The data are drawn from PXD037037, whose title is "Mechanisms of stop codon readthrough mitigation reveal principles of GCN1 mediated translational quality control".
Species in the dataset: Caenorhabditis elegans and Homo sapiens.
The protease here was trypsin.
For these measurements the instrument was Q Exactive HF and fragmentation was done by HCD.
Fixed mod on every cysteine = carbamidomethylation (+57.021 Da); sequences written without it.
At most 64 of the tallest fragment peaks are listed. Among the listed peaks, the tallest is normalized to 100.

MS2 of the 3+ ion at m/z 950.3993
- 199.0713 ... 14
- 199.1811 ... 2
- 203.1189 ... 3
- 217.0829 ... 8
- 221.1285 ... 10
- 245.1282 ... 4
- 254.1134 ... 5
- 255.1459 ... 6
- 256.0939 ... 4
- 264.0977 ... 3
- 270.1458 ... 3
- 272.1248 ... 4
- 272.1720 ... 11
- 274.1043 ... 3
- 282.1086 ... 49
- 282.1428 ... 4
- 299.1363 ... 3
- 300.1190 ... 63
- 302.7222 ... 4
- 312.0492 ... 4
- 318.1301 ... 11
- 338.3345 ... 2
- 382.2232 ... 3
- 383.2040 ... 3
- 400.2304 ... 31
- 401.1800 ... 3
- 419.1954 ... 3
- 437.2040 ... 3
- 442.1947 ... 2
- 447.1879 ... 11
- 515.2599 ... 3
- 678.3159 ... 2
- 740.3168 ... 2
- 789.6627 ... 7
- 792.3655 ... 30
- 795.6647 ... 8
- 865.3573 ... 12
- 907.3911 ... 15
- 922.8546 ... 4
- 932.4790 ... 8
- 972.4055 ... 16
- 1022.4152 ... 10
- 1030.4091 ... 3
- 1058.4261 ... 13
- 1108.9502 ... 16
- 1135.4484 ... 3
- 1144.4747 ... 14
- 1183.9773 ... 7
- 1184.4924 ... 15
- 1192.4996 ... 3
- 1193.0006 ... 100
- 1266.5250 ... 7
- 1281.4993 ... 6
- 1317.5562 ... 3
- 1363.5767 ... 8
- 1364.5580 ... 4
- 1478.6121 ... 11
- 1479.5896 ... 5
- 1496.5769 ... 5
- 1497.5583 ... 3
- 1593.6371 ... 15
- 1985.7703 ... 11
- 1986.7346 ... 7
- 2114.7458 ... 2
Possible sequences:
#1 DTTFPATGDVDRYESGDDN[Deamidated]NYDQPR | almost certain, 98%
Mods: deamidation on N19
Calculated mass: 2848.1696 Da
Bonds covered: 16 of 24
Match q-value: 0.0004
Source protein: Peroxisomal catalase 1 (ctl-2, Q27487)
Location: 415-439
Peak labels: b2-18 at 199.0713, b2 at 217.0829, internal FP at 245.1282, y2-17 at 255.1459, internal TGD-18 at 256.0939, internal PAT at 270.1458, internal GDV at 272.1248, y2 at 272.1720, internal TGD at 274.1043, b3-18 at 300.1190, b3 at 318.1301, y3-18 at 382.2232, y3-17 at 383.2040, y3 at 400.2304, internal PATGD at 442.1947, b4-18 at 447.1879, y4 at 515.2599, y5 at 678.3159, y6 at 792.3655, y14^2 at 865.3573, y7 at 907.3911, y16^2 at 972.4055, y8 at 1022.4152, y18^2 at 1058.4261, y19^2 at 1108.9502, y20^2 at 1144.4747, y21-18^2 at 1183.9773, y21-17^2 at 1184.4924, y21^2 at 1193.0006, y22^2 at 1266.5250, y11 at 1281.4993